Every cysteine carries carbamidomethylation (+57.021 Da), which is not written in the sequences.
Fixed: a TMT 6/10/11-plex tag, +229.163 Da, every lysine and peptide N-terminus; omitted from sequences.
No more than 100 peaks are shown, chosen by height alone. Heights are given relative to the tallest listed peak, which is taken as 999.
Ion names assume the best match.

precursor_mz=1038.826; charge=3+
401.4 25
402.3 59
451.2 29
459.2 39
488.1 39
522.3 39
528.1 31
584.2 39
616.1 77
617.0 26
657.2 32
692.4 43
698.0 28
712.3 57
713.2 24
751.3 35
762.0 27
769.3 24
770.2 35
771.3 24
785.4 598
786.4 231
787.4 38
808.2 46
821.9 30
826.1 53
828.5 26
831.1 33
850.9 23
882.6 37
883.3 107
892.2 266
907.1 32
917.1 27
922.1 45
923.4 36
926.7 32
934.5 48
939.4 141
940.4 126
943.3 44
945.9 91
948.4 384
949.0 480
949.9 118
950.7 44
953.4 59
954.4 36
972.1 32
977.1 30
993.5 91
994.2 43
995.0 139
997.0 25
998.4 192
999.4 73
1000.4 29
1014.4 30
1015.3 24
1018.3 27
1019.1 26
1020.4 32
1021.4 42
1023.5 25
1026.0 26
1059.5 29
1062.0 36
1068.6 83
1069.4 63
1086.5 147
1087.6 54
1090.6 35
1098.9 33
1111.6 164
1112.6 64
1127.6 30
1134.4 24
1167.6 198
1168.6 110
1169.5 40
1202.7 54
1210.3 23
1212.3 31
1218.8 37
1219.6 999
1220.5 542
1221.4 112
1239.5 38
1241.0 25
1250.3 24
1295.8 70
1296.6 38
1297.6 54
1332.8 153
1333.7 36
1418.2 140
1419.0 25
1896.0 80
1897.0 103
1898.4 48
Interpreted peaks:
b2	402.3
y4	451.2
y5	522.3
y7	692.4
b6	785.4
b6 13C	786.4
b7	882.6
b15²⁺	892.2
b16-H2O²⁺	939.4
b16²⁺	948.4
y10	993.5
b17²⁺	997.0
b9	1068.6
b9 13C	1069.4
b10	1167.6
b10 13C	1168.6
y12	1219.6
y12 13C	1220.5
b11	1295.8
b24²⁺	1332.8
b16	1896.0
b16 13C	1897.0
Top hit: ATGPTQPADVQQDEDLPEGEDGLAGLFD
Posterior probability: 99%
Modifications: only the fixed ones
Calculated monoisotopic mass: 3113.4516 Da
Matched intensity: 51%
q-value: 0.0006
From protein: Cell surface protein (PAPYR_6974, A0ABQ8UHX6)
Protein positions: 830-857
Protein's organism: Paratrimastix pyriformis
Measured neutral mass: 3113.456 Da
Residues the ladder does not order: A1-T2, G3-Q6, A8-D9, Q12-D15, G19-D21, G22-L23, G25-D28

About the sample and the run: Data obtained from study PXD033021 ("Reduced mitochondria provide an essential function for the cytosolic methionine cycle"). This sample is of Paratrimastix pyriformis origin. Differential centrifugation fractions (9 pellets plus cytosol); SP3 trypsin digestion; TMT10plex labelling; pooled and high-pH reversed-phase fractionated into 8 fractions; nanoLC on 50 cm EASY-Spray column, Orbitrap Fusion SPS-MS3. Sample details: material: cells; tmt channels: differential centrifugation subcellular fractions (LOPIT). The digestion used trypsin. Precursors were fragmented using CID; instrument: Orbitrap Fusion. Low-resolution MS/MS; allow 0.5 m/z on fragment masses.